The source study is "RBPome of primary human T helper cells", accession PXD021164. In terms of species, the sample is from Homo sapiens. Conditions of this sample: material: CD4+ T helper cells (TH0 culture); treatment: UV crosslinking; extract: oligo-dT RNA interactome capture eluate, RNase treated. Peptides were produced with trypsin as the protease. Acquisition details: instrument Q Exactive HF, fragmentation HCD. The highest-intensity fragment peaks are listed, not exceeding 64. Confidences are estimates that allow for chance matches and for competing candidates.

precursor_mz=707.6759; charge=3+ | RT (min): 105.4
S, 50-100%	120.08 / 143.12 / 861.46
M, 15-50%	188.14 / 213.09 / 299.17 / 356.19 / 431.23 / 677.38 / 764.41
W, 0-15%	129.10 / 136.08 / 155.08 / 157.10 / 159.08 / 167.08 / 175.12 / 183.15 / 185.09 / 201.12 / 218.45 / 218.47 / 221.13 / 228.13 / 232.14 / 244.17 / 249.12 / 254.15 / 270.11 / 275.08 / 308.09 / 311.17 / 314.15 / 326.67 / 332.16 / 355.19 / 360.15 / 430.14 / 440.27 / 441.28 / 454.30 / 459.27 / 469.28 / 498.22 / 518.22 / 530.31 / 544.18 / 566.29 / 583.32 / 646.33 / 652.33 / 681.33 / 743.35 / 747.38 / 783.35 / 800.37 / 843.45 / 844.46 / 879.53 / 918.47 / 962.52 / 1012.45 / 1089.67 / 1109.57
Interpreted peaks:
* 175.12 = y1 +R
* 232.14 = y2 +G
* 459.27 = y4 +NL
* 530.31 = y5 +A
* 677.38 = y6 +F
* 764.41 = y7 +S
* 861.46 = y8 +P
* 431.23 = y8^2+
* 962.52 = y9 +T
* 1109.57 = y10 +F
* 299.17 = b2 +(+57.02)-LQ
* 356.19 = b3 +G
* 469.28 = b4 +I
* 583.32 = b5 +N
* 743.35 = b6 +C(+57.02)
* 800.37 = b7 +G
* 1012.45 = b9 +PD
* 747.38 = y7-NH3
* 843.45 = y8-H2O
* 652.33 = y12-H2O^2+
* 681.33 = y13-NH3^2+
* 566.29 = b5-NH3
* 783.35 = b7-NH3
* 143.12 = a1
* 441.28 = a4
* 155.08 = internal-GP
* 157.10 = internal-PS-CO
* 167.08 = internal-PS-H2O
* 185.09 = internal-PS
* 213.09 = internal-PD
* 221.13 = internal-FT-CO
* 228.13 = internal-IN
* 249.12 = internal-FT
* 270.11 = internal-GPD
* 275.08 = internal-NC(+57.02)
* 314.15 = internal-PSF-H2O
* 332.16 = internal-PSF
* 360.15 = internal-PDF
* 430.14 = internal-C(+57.02)GPD
* 120.08 = immonium F
Likeliest peptide: (+57.02)-LQGINC(+57.02)GPDFTPSFANLGR
How sure: 70%
Precursor neutral mass: 2120.006 Da